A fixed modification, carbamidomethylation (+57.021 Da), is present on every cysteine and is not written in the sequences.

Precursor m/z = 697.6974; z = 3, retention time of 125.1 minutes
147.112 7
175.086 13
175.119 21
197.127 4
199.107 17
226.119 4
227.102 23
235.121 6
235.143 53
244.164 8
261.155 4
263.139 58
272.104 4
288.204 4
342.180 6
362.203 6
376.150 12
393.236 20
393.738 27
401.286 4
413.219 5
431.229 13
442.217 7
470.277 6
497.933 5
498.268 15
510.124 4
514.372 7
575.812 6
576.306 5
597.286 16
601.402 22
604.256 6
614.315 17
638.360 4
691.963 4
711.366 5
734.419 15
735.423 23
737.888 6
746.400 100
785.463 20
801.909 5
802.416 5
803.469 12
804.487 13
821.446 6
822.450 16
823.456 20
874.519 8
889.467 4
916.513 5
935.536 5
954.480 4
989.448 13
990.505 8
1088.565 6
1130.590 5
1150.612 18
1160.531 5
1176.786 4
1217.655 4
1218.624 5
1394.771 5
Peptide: KLEENPYDLDAW[Oxidation]SILIR, 90%
Theoretical neutral mass: 2090.0684 Da
Mass error: +0.9 ppm
Cleavages seen: 11 of 16
Taxon: Mus musculus
Precursor neutral mass: 2090.070 Da
Stretches of unproven order: K1-N5, L9-D10
Assignments: 175.119: y1, 288.204: y2, 401.286: y3, 514.372: y4, 601.402: y5, 803.469: y6, 874.519: y7, 1217.655: y10, 614.315: b5, 711.366: b6, 989.448: b8, 785.463: y6-H2O, 393.236: y6-H2O++, 597.286: b5-NH3, 376.150: int PYD, 604.256: int PYDLD

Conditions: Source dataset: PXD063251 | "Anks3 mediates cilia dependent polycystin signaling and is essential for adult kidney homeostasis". Sample: Mus musculus. The study asks how Anks3 mediates cilia-dependent polycystin signaling in the kidney. Anks3 was immunoprecipitated from primary kidney cell cultures of an inducible Pkd1 conditional mouse line, with (Pkd1 knockout) or without (wild type) in vitro doxycycline induction, three mice each. The Anks3 interactors and phosphorylation changes were compared by label-free proteomics. Proteins were subjected to digestion with trypsin. Instrument: Q Exactive Plus.